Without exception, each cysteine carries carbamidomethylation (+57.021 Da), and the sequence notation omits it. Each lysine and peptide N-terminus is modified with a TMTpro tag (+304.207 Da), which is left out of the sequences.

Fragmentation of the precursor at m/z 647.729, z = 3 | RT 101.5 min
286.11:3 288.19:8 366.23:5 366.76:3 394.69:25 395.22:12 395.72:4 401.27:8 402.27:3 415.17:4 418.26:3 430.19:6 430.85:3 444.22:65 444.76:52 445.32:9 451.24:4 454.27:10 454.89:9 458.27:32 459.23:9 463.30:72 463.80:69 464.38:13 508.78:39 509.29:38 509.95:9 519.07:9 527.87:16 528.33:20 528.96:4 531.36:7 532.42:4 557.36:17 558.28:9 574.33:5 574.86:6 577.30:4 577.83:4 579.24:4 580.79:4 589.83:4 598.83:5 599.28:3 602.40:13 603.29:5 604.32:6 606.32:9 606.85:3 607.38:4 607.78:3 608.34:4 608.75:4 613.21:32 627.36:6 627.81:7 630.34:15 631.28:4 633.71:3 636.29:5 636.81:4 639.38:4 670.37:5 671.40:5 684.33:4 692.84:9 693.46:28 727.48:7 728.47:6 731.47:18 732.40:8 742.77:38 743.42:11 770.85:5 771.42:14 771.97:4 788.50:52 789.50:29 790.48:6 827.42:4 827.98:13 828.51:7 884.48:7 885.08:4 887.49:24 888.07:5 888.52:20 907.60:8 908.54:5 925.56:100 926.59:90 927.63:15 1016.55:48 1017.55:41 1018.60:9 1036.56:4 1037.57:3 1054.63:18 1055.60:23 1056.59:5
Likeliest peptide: LLAEGVEPTGLVGLLR - near certain
Molecular formula: C82[13C]7H154N20[15N]2O25; Theoretical neutral mass: 1940.1631 Da; Matched intensity: 41%; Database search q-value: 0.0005; Species: Streptomyces formicae; Precursor neutral mass: 1940.165 Da
Fragment assignments: 288.19 y2 | 401.27 y3 | 418.26 b1 | 454.27 y9-H2O 2+ | 458.27 y4 | 459.23 y4 M+1 | 463.30 y9 2+ | 527.87 y10 2+ | 531.36 b2 | 557.36 y5 | 577.30 y11 2+ | 602.40 b3 | 603.29 b3 M+1 | 606.32 y12 2+ | 692.84 b11 2+ | 727.48 y7 | 731.47 b4 | 732.40 b4 M+1 | 742.77 b12 2+ | 771.42 b13 2+ or b5-NH3 | 788.50 b5 | 789.50 b5 M+1 | 827.98 b14 2+ | 828.51 y8 | 887.49 b6 | 907.60 y9-H2O | 925.56 y9 | 1016.55 b7 | 1054.63 y10

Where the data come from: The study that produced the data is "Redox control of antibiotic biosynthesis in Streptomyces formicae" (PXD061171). The analysed material came from Streptomyces formicae. Sample details: material: whole-cell biomass; medium: SFM agar; time: 5 days growth. Protease for the digest: trypsin. Fragmentation: CID; instrument: Orbitrap Eclipse. Fragment m/z values are accurate only to about 0.5.